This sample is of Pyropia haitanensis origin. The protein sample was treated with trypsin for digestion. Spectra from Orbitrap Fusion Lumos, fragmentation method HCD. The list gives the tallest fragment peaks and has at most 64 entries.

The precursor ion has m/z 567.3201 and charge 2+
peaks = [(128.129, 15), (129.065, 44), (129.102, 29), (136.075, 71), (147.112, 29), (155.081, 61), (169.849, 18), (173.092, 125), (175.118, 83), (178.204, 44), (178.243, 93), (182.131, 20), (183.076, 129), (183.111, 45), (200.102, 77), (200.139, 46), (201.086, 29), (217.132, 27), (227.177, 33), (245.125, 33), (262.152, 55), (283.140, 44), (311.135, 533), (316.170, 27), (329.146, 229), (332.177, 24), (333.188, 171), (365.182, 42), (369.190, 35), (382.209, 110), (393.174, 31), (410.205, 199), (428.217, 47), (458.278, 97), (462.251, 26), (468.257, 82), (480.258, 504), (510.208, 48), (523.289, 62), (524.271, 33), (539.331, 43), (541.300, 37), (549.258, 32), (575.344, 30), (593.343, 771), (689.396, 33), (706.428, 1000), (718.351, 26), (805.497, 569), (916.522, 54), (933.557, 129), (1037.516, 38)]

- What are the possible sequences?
  - EAQVLLFASR - 99%

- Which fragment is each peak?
  a2+ 173.092
y1+ 175.118
b2-H2O+ 183.076
internal-AQ 200.102
b2+ 201.086
internal-LL 227.177
y2-NH3+ 245.125
y2+ 262.152
b3-H2O+ 311.135
b3+ 329.146
y3+ 333.188
b4-H2O+ 410.205
b4+ 428.217
y8-H2O++ 458.278
y4-H2O+ 462.251
y4+ 480.258
b5-H2O+ 523.289
b5-NH3+ 524.271
b5+ 541.300
y5+ 593.343
y6-NH3+ 689.396
y6+ 706.428
y7+ 805.497
y8-NH3+ 916.522
y8+ 933.557

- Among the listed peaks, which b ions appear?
  b2, b3, b4 and b5.

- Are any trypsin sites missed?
  Count: 0.

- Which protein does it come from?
  Uncharacterized protein (I4F81_011721, A0ACC3CGB8, Pyropia yezoensis), residues 89 to 98.

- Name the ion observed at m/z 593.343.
  m/z 593.343 is labelled y5+, which refers to the last 5 residues (LFASR), charge 1+.